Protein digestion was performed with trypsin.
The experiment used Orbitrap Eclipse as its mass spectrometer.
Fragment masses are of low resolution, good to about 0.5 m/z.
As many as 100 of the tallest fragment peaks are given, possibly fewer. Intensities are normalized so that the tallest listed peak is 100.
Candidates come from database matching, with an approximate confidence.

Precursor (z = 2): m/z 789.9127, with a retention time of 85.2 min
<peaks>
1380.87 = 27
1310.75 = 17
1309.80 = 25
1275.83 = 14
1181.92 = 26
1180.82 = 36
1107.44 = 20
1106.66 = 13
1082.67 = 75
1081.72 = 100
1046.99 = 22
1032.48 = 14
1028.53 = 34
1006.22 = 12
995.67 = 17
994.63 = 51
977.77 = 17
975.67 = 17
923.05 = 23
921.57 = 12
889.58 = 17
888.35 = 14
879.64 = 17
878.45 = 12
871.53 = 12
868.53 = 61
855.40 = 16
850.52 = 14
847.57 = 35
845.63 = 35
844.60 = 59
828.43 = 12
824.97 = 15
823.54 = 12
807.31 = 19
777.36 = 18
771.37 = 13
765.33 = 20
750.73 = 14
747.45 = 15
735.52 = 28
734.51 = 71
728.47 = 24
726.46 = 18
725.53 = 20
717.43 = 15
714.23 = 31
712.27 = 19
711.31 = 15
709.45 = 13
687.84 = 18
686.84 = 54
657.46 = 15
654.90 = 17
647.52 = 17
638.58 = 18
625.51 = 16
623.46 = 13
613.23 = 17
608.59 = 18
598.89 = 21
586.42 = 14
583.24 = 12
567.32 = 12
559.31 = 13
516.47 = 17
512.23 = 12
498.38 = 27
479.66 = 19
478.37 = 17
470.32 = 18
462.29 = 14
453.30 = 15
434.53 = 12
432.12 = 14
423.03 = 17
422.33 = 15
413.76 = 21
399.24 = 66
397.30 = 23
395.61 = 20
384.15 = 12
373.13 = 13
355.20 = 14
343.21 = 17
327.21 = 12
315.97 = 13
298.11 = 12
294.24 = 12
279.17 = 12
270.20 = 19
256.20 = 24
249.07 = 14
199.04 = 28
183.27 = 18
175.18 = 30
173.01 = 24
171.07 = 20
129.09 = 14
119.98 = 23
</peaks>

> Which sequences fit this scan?
TPAEVSFLPFSVER (prob. 0.99)

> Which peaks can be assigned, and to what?
175.18 y1, 270.20 b3, 399.24 b4, 470.32 a5, 498.38 b5, 567.32 b6-H2O, 717.43 y6-NH3, 734.51 y6, 735.52 y6 13C, 847.57 y7, 994.63 y8, 995.67 y8 13C, 1081.72 y9, 1082.67 y9 13C, 1180.82 y10, 1181.92 y10 13C, 1275.83 b12, 1309.80 y11, 1310.75 y11 13C, 1380.87 y12

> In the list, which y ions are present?
y1, y6, y7, y8, y9, y10, y11 and y12.